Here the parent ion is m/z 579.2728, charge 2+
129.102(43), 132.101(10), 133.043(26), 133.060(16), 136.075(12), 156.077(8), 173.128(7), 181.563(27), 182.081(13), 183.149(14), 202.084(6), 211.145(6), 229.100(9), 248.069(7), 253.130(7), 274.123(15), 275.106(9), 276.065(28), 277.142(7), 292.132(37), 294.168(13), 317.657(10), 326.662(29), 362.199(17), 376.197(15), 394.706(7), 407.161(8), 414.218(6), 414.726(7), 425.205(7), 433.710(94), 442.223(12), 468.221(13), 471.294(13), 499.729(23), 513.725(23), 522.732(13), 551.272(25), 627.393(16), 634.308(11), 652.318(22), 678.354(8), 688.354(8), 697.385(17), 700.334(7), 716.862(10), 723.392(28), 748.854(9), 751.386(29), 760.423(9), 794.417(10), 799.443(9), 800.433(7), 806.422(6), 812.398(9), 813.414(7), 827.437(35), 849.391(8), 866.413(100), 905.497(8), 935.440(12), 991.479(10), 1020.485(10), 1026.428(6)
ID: HRQETVDC[Carbamidomethyl]L
Chance of being right: 0.99
Modifications: carbamidomethylation on C8
Formula: C46H76N16O17S
Monoisotopic mass: 1156.5295 Da
Bonds covered: 7 of 8
Precursor neutral mass: 1156.531 Da
Cleavage: one end was not made by the enzyme
Stretches of unproven order: Q3-E4
Ion assignments: 866.413 b(7)+ | 433.710 b(7)++ | 292.132 y(2)+ | 326.662 b(5)++ | 751.386 b(6)+ | 723.392 a(6)+ | 276.065 int. DC[Carbamidomethyl] | 133.043 imm(C(cam)) | 551.272 b(4)+ | 513.725 b(8)++ | 652.318 b(5)+ | 376.197 b(6)++ | 274.123 y(2)-H2O+ | 294.168 b(2)+ | 634.308 b(5)-H2O+ | 1020.485 y(8)+ | 317.657 b(5)-H2O++ | 132.101 y(1)+ | 407.161 y(3)+ | 849.391 b(7)-NH3+ | 277.142 b(2)-NH3+ | 248.069 int. DC[Carbamidomethyl]-CO

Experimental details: The origin of the sample is Homo sapiens. Enzymatic digestion was performed using chymotrypsin. Tandem mass spectra were obtained on Orbitrap Eclipse by means of HCD fragmentation.